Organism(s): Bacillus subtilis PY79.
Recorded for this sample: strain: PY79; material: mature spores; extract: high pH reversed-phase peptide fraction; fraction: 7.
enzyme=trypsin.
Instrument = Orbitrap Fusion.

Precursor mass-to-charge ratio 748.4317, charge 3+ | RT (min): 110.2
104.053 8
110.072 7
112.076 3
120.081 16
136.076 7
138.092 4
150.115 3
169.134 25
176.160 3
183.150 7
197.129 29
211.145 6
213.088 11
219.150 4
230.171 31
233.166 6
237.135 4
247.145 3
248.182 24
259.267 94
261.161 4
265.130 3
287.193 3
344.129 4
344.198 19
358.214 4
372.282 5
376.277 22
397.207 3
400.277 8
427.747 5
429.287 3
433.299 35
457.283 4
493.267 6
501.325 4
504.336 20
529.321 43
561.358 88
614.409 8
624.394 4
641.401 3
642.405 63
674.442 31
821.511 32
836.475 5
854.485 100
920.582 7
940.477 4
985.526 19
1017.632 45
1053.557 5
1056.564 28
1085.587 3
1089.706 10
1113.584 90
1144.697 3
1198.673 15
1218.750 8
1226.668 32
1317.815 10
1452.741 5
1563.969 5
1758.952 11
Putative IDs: {"(tmt)-GIELPDMAGLPVFIGAGK(tmt)": "secure"}
Modified residues: a TMT 6/10/11-plex tag on the N-terminus and a TMT 6/10/11-plex tag on K18; Calculated mass: 2242.2801 Da; Precursor error: -3.0 ppm; Matched intensity: 79%; Cleavages seen: 16 of 17; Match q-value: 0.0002; Neutral mass: 2242.273 Da
Peak assignments: 376.28 [y1 +K(tmt)]; 433.30 [y2 +G]; 504.34 [y3 +A]; 561.36 [y4 +G]; 674.44 [y5 +I]; 821.51 [y6 +F]; 920.58 [y7 +V]; 1017.63 [y8 +P]; 287.19 [b1 +(tmt)-G]; 400.28 [b2 +I]; 529.32 [b3 +E]; 642.41 [b4 +L]; 854.49 [b6 +PD]; 985.53 [b7 +M]; 1056.56 [b8 +A]; 1113.58 [b9 +G]; 1226.67 [b10 +L]; 624.39 [b4-H2O]; 836.48 [b6-H2O]; 372.28 [a2]; 501.33 [a3]; 614.41 [a4]; 1085.59 [a9]; 1198.67 [a10]; 169.13 [int(PV-CO)]; 183.15 [int(LP-CO)]; 197.13 [int(PV)]; 211.15 [int(LP)]; 213.09 [int(PD)]; 219.15 [int(VF-CO)]; 233.17 [int(FI-CO)]; 247.15 [int(VF)]; 261.16 [int(FI)]; 344.13 [int(PDM)]; 344.20 [int(PVF)]; 457.28 [int(LPVF)]; 104.05 [immonium M]; 120.08 [immonium F]; 230.17 [intact tag]